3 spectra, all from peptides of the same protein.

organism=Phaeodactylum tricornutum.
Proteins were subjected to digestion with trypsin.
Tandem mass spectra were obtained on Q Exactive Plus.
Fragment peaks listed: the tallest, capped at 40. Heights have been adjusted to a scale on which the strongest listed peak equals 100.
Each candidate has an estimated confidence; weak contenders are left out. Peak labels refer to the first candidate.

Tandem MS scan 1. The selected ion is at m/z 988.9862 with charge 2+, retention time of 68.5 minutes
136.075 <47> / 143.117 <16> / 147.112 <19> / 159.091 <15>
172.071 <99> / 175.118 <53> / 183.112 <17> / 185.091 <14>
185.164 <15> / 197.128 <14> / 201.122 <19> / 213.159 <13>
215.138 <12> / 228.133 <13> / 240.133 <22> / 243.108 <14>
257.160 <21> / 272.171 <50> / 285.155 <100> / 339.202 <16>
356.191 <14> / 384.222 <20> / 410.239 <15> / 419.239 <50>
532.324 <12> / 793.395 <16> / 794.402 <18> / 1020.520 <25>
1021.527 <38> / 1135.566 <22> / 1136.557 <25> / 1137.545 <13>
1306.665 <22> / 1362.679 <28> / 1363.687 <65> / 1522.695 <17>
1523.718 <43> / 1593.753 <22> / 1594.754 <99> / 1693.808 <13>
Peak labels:
y1+: 175.118
y2+: 272.171
y3+: 419.239
y4+: 532.324
y6+: 793.395
y8+: 1020.520
y9+: 1135.566
y12+: 1362.679
y13+: 1522.695
y14+: 1593.753
b2+: 172.071
b3+: 285.155
b4+: 384.222
a3+: 257.160
internal LV-CO: 185.164
internal TI-H2O: 197.128
internal LV: 213.159
internal TI: 215.138
internal NL: 228.133
Match: GNLVAC[Carbamidomethyl]GGLDNLC[Carbamidomethyl]TIFPR
Chance of being right: 99%
Alternatives: -

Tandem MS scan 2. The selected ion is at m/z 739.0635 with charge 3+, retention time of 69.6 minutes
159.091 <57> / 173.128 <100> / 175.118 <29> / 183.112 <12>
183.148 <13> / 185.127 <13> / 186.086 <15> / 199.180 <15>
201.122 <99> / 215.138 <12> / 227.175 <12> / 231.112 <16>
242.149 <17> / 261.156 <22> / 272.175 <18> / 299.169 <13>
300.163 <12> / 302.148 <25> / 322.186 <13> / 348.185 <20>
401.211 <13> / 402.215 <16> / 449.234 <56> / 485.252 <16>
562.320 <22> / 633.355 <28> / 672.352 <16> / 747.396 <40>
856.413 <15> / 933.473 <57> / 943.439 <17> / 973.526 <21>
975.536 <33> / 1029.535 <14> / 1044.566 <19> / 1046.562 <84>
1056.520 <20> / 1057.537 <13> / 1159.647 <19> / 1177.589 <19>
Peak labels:
y2+: 261.156
y3+: 348.185
y4+: 449.234
y5+: 562.320
y6+: 633.355
y7+: 747.396
y8+: 933.473
y9+: 1046.562
y10+: 1159.647
y19+++: 672.352
b2+: 201.122
b10+: 943.439
b11+: 1056.520
y9-NH3+: 1029.535
b2-H2O+: 183.112
a2+: 173.128
internal AI: 185.127
internal GQ: 186.086
internal LI-CO: 199.180
internal IT: 215.138
internal LI: 227.175
internal NAI: 299.169
internal LWNA: 485.252
imm(W): 159.091
Match: TVVTAGQDGNLILWNAITSNK
Chance of being right: 99%
Alternatives: -

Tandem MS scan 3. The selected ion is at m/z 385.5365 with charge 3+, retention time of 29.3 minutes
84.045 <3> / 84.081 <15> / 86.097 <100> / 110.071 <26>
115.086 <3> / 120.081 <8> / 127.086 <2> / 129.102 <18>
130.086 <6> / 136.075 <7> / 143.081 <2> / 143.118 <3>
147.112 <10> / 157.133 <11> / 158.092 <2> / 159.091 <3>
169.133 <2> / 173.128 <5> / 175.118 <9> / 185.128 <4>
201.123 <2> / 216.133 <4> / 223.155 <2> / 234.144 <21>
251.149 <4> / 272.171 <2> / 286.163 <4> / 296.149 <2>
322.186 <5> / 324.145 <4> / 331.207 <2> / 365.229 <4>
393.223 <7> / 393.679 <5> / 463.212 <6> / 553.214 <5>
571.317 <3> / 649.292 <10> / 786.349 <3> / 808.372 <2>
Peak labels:
y1+: 147.112
y2+: 234.144
y5+: 463.212
y6+: 649.292
y7+: 786.349
y7++: 393.679
b2+: 185.128
y1-H2O+: 129.102
y1-NH3+: 130.086
y2-H2O+: 216.133
a2+: 157.133
internal AA-CO: 115.086
internal AA: 143.081
internal LH-CO: 223.155
internal LH: 251.149
internal HW-CO: 296.149
internal ALH: 322.186
internal HW: 324.145
internal AALH: 393.223
imm(K-NH3): 84.081
imm(L/I): 86.097
imm(H): 110.071
imm(W): 159.091
Match: IAALHWGGDSK
Chance of being right: 99%
Alternatives: -

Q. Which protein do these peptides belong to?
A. G protein beta subunit (PHATRDRAFT_21897, B7G4U5).

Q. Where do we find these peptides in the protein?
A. IAALHWGGDSK (61-71), TVVTAGQDGNLILWNAITSNK (72-92), GNLVACGGLDNLCTIFPR (113-130).

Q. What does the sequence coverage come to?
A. Of 351 residues, they cover 50 (14%).